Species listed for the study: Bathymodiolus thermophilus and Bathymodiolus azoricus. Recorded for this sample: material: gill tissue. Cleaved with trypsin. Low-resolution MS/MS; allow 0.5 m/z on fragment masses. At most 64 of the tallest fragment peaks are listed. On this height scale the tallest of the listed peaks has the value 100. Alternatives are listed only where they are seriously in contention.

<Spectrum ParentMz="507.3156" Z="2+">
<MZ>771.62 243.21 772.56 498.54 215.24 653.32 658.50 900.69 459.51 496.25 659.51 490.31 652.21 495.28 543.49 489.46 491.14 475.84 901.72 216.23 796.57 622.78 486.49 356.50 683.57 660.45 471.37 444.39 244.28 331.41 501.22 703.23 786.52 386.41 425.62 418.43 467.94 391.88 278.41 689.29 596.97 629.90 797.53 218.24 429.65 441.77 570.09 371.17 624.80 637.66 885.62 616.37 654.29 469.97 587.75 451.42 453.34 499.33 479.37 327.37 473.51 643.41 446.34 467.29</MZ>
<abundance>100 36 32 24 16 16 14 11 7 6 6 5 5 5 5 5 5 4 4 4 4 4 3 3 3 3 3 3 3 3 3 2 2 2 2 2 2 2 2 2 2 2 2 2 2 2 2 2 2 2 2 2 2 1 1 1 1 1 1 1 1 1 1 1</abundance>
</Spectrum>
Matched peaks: {"331.41": "y3", "444.39": "y4", "543.49": "y5", "658.50": "y6", "771.62": "y7", "386.41": "y7²⁺", "900.69": "y8", "243.21": "b2", "471.37": "b4", "683.57": "b6", "796.57": "b7", "215.24": "a2", "498.54": "parent-H2O²⁺", "659.51": "y6 iso1", "772.56": "y7 iso1", "797.53": "b7 iso1", "901.72": "y8 iso1"}
Best match: IELDVLIAK
How sure: very high, 99%
Error: -0.2 ppm | Share of listed intensity explained: 67% | Bonds covered: 7 of 8 | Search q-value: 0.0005 | Precursor neutral mass: 1012.617 Da